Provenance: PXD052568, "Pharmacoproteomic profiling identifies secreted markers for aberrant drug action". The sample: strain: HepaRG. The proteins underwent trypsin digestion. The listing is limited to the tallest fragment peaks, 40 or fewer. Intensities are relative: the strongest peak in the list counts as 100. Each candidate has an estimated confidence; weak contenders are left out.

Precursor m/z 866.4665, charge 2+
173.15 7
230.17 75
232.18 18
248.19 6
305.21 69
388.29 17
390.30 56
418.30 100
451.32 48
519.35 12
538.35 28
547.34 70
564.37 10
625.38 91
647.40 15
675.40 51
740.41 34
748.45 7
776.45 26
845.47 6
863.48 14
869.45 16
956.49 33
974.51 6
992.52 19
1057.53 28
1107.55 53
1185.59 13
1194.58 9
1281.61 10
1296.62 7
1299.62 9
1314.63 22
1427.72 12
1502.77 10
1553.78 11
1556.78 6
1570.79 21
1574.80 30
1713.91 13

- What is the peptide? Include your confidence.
  (+304.21)-LEQTSEDSSK(+304.21) (confidence 0.99)

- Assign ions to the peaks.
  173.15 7 unknown
230.17 75 unknown
232.18 18 unknown
248.19 6 unknown
305.21 69 cleaved tag
388.29 17 unknown
390.30 56 a1
418.30 100 b1
451.32 48 y1
519.35 12 a2
538.35 28 y2
547.34 70 b2
564.37 10 unknown
625.38 91 y3
647.40 15 a3
675.40 51 b3
740.41 34 y4
748.45 7 a4
776.45 26 b4
845.47 6 b5-H2O
863.48 14 b5
869.45 16 y5
956.49 33 y6
974.51 6 b6-H2O
992.52 19 b6
1057.53 28 y7
1107.55 53 b7
1185.59 13 y8
1194.58 9 b8
1281.61 10 b9
1296.62 7 y9-H2O
1299.62 9 unknown
1314.63 22 y9
1427.72 12 unknown
1502.77 10 unknown
1553.78 11 unknown
1556.78 6 unknown
1570.79 21 unknown
1574.80 30 unknown
1713.91 13 unknown